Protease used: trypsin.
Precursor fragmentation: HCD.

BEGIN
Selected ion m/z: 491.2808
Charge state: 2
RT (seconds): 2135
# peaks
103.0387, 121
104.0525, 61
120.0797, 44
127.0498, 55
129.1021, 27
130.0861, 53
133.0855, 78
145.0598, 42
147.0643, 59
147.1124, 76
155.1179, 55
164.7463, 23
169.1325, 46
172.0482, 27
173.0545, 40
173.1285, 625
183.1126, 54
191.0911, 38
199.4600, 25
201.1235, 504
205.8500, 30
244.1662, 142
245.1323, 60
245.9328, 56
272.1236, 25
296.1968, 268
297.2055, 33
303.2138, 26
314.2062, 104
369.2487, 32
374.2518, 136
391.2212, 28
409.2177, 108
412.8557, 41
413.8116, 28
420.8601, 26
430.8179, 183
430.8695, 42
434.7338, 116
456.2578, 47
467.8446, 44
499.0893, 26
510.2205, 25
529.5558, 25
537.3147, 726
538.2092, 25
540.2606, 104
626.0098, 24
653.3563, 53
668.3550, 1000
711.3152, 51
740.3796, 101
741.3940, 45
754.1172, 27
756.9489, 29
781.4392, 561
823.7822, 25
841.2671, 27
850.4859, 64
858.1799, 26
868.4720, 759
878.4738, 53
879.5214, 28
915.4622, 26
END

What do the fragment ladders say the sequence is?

The neutral mass is 980.547 Da for the 2+ precursor at m/z 491.2808.

Start at 19.018 (water plus a proton) and follow the y series from the C-terminus:
y1 147.1124: +128.0946 = K
y2 303.2138: +156.1014 = R
y3 374.2518: +71.0380 = A
y4 537.3147: +163.0629 = Y
y5 668.3550: +131.0403 = M
y6 781.4392: +113.0842 = L/I
y7 868.4720: +87.0328 = S
MH+ exceeds the last y ion by 113.08, corresponding to L/I

b series, reading in from the N-terminus, initial value a proton (1.007):
b2 201.1235: +200.1162 = possibly L/I + S, or T + V
b3 314.2062: +113.0827 = L/I

Record: peptide LSLMYARK, matched; mass 980.548 Da, calculated. The mass differences alone cannot distinguish L from I.

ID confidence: very high
Matched peaks: Imm-M = 104.05, y1-H2O = 129.10, y1-NH3 = 130.09, y1 = 147.11, a2 = 173.13, b2-H2O = 183.11, b2 = 201.12, int LM = 245.13, b3-H2O = 296.20, y2 = 303.21, b3 = 314.21, y3 = 374.25, y6 2+ = 391.22, y4 = 537.31, y5 = 668.36, y6 = 781.44, y7 = 868.47